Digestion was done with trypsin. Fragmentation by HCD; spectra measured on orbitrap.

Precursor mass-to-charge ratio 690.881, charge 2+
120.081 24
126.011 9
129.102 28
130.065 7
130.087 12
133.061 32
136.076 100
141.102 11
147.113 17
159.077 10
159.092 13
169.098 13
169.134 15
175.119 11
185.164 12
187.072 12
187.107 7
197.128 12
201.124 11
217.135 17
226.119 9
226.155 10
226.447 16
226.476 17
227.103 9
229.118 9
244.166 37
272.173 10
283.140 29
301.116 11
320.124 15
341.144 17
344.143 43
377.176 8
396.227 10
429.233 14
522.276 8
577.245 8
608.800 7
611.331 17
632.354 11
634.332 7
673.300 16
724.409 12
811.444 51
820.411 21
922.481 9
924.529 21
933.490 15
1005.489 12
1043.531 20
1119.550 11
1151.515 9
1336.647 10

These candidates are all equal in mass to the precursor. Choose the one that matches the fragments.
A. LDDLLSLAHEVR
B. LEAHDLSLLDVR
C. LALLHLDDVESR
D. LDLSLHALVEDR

Chosen: A (LDDLLSLAHEVR).

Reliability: almost certain, 99%
Identified fragments: {"175.12": "y1", "201.12": "a2", "229.12": "b2", "344.14": "b3", "429.23": "internal-DLLS", "522.28": "y4-18", "611.33": "y5", "634.33": "y11(2+)", "724.41": "y6", "811.44": "y7", "924.53": "y8"}